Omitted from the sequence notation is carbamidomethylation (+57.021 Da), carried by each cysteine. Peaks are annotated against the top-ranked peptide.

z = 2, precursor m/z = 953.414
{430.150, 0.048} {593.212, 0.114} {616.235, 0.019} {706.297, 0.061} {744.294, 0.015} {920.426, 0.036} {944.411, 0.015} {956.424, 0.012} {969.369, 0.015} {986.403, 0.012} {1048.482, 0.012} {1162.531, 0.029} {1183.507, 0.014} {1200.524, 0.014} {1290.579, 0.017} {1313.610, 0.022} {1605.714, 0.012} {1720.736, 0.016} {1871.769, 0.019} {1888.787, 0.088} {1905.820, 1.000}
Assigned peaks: y3 +NCH 430.150 | y4 +Y 593.212 | y5 +I 706.297 | y6 +K(hib) 920.426 | y7 +Q 1048.482 | y8 +N 1162.531 | y9 +Q 1290.579 | y11 +WE 1605.714 | y12 +D 1720.736 | b5 616.235 | b6 +Q 744.294 | b8 +NQ 986.403 | b9 +K(hib) 1200.524 | b10 +I 1313.610 | b8-NH3 969.369 | b9-NH3 1183.507 | parent-H2O++ 944.411 | parent 1905.820
Interpretation: GQDWEQNQK(hib)IYNCH [0.90]
PTMs: hydroxyisobutyrylation on K9 | Molecular formula: C81H116N24O28S | Share of listed intensity explained: 93% | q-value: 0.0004 | Protein match: Deaminated glutathione amidase (Nit1, Q8VDK1) | Observed mass: 1904.813 Da | Peptide ends: one end was not made by the enzyme | Order taken from the database: G1-Q2, W4-E5, N12-H14

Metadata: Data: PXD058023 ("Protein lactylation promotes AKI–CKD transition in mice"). Sample: Mus musculus. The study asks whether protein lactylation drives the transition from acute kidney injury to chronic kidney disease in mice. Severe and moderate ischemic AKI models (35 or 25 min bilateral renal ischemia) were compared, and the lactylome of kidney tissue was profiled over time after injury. Conditions of this sample: material: kidney. Enzyme: trypsin. Instrument of acquisition: timsTOF Pro. Note that fragments of known charge are reported as if singly charged.